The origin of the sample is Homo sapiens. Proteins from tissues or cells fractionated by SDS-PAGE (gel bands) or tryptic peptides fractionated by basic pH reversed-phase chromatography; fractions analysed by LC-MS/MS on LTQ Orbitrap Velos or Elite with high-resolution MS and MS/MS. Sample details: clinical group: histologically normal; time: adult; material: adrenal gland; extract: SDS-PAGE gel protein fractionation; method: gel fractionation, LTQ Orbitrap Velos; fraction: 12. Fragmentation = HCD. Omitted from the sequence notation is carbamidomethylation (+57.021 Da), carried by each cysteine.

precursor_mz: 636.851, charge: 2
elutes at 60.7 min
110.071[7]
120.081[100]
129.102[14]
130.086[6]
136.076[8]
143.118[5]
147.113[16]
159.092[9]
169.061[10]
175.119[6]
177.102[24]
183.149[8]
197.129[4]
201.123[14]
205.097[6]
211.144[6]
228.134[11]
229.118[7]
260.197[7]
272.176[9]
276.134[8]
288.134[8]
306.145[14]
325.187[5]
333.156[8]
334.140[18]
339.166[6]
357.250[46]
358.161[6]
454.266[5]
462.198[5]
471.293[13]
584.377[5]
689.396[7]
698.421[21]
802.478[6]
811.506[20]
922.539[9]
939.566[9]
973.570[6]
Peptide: [+42.0106]-SGFQINLNPLK
Certainty: confident, 99%
Could also be: none
Molecular formula: C58H93N15O17 | Calculated monoisotopic mass: 1271.6874 Da | Share of listed intensity explained: 78% | Bonds covered: 8 of 10 | Protein: Synaptophysin-like protein 1 (SYPL1, Q16563) | Position in protein: 20-30
Peak assignments: 120.081: imm F; 129.102: y(1)-H2O; 130.086: y(1)-NH3; 147.113: y(1); 169.061: b(2)-H2O; 177.102: int. GF-CO; 183.149: int. PL-CO; 205.097: int. GF; 211.144: int. PL; 228.134: int. IN; 260.197: y(2); 276.134: int. FQ; 306.145: a(3); 325.187: int. LNP; 333.156: int. GFQ; 334.140: b(3); 357.250: y(3); 454.266: y(4)-NH3; 462.198: b(4); 471.293: y(4); 584.377: y(5); 698.421: y(6); 811.506: y(7); 922.539: y(8)-NH3; 939.566: y(8)